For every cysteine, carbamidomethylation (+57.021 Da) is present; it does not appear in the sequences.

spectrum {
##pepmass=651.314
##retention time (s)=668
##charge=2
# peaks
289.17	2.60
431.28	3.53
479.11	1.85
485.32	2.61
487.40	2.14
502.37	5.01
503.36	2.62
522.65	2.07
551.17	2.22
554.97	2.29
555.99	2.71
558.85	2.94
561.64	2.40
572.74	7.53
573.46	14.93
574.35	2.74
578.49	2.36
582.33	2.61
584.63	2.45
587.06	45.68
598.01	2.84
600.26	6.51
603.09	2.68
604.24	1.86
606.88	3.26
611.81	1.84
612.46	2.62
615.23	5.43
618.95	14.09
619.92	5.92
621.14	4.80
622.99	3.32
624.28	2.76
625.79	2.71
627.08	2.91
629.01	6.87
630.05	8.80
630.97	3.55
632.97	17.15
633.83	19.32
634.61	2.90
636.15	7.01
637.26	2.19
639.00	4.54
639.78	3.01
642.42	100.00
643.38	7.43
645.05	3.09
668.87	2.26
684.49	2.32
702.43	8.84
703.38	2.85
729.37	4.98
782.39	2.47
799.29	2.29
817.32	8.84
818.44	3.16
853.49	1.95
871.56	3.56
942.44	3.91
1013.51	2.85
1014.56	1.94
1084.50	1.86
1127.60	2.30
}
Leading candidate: EAGARDEAAAAGGR
How sure: 99%
Alternatives: nothing close
Modified residues: none
Calculated monoisotopic mass: 1300.6120 Da
Intensity explained: 55%
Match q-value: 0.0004
Fragment annotation: 289.17 (y3); 431.28 (y5); 502.37 (y6); 573.46 (y7); 574.35 (y7 13C); 582.33 (b6-H2O); 587.06 (y13²⁺); 600.26 (b6); 642.42 (precursor-H2O²⁺); 702.43 (y8); 703.38 (y8 13C); 729.37 (b7); 782.39 (b8-H2O); 817.32 (y9); 818.44 (y9 13C); 853.49 (b9-H2O); 871.56 (b9); 942.44 (b10); 1013.51 (b11); 1014.56 (b11 13C); 1127.60 (b13)

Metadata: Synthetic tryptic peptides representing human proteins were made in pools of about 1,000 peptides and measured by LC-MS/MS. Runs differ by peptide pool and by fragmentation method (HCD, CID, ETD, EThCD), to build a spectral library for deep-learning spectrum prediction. Sample conditions: run type: standard; material: synthetic tryptic peptide pool. These are CID spectra acquired on Orbitrap Fusion ETD. Low-resolution MS/MS; allow 0.5 m/z on fragment masses. Material: synthetic peptides.